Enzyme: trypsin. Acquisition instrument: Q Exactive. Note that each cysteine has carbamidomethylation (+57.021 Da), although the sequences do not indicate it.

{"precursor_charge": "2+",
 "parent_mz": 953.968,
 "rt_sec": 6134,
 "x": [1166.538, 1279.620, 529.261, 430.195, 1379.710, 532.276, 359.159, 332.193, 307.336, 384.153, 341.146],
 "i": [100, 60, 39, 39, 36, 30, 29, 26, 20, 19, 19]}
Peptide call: DSVGAVVLGDYEGLAEGQK
Confidence: strong, 90%
Mods: none | Elemental formula: C82H131N21O31 | Theoretical neutral mass: 1905.9320 Da | Matched intensity: 82% | Bonds covered: 7 of 18 | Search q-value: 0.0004 | Neutral mass: 1905.921 Da | Stretches of unproven order: D1-G4, G9-L14, A15-E16, G17-K19
Fragment matches:
* 1166.538 = y11
* 1279.620 = y12
* 529.261 = b6
* 430.195 = b5
* 532.276 = y5
* 359.159 = b4
* 332.193 = y3
* 341.146 = b4-H2O